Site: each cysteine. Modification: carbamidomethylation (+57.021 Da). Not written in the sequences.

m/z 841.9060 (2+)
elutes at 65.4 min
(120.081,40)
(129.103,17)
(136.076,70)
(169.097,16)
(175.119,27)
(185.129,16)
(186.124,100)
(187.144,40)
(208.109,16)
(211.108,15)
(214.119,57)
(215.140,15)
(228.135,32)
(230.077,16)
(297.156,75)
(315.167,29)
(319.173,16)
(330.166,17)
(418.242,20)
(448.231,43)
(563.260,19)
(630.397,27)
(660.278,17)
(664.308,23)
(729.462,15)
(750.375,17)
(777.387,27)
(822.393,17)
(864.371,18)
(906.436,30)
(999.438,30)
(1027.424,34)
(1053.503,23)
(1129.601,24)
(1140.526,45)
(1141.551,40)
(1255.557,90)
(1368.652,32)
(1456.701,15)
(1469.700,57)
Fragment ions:
  175.119 y1
  448.231 y3
  563.260 y4
  664.308 y5
  1053.503 y8
  1140.526 y9
  1255.557 y10
  1368.652 y11
  1469.700 y12
  214.119 b2
  315.167 b3
  777.387 b7
  906.436 b8
  297.156 b3-H2O
  186.124 a2
  187.144 int TI-CO
  215.140 int TI
  330.166 int TID
  120.081 F immonium
Top hit: NVTIDSFELTDSWR
Estimated probability: 99%
Mods: none | Monoisotopic mass: 1681.7948 Da | Share of listed intensity explained: 62% | Precursor neutral mass: 1681.797 Da | Residues the ladder does not order: N1-V2, S12-W13

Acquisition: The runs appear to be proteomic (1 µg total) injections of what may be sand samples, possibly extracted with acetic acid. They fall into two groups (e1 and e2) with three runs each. The proteins were cleaved with trypsin. Fragmented by HCD.